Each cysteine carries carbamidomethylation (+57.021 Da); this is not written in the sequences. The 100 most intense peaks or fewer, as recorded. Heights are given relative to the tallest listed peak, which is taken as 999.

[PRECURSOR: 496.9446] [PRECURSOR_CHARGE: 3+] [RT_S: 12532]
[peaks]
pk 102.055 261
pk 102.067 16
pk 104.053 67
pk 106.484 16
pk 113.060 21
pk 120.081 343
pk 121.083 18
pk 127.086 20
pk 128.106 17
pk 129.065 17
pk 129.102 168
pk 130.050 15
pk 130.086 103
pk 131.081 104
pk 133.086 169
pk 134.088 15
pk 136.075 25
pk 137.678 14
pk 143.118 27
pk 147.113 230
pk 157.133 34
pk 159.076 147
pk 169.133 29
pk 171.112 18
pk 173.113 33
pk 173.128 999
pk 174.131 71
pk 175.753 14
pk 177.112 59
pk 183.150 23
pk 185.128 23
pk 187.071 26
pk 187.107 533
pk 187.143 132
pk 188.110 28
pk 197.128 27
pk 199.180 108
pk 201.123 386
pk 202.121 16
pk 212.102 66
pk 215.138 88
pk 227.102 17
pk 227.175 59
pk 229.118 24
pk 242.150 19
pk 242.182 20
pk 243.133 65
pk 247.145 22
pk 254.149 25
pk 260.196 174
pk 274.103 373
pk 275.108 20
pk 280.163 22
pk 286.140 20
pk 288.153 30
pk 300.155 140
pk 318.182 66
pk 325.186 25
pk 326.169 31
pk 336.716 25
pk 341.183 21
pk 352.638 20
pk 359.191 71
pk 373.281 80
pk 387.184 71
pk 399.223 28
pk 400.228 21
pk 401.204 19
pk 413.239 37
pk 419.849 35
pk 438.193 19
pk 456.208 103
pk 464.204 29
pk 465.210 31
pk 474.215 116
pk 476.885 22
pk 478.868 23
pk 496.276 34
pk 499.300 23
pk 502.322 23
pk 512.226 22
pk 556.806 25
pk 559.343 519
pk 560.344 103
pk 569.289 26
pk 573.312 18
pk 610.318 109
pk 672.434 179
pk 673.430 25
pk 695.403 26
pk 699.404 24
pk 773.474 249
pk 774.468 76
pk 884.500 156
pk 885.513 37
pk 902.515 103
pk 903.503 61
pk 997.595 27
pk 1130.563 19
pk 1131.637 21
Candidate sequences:
* SISADIETIGEILK: secure, 99%
Precursor mass error: +2.5 ppm | Bonds covered: 12 of 13 | Source protein: Heterogeneous nuclear ribonucleoprotein K (HNRNPK, P61978) | Protein's organism: Homo sapiens | Observed mass: 1487.812 Da | Residues the ladder does not order: S1-I2
Peaks accounted for: 173.128 a2+, 559.343 y5+, 201.123 b2+, 274.103 internal-SAD, 102.055 immonium E, 773.474 y7+, 147.113 y1+, 260.196 y2+, 129.102 y1-H2O+, 884.500 y8-H2O+, 159.076 internal-SA, 300.155 internal-ADI, 187.143 y3++, 474.215 b5+, 199.180 internal-IL-CO, 131.081 internal-SA-CO, 902.515 y8+, 130.086 y1-NH3+, 456.208 b5-H2O+, 560.344 y5+ isotope, 215.138 internal-TI, 373.281 y3+, 359.191 b4+, 174.131 a2+ isotope, 387.184 internal-ISAD, 243.133 internal-IE, 227.175 internal-IL, 413.239 internal-IGEI, 288.153 b3+, 197.128 internal-TI-H2O, 143.118 internal-IG-CO, 997.595 y9-H2O+, 187.071 internal-AD, 569.289 b6-H2O+, 336.716 y6++, 556.806 y10-H2O++, 229.118 internal-DI, 502.322 y4+, 499.300 y9-H2O++, 341.183 b4-H2O+, 275.108 internal-SAD isotope, 401.204 internal-ETIG, 171.112 internal-IG

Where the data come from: Material from Homo sapiens was analysed. Experimental condition: material: colorectal tissue, microdissected cells (FFPE); clinical group: normal mucosa. Ions fragmented via HCD.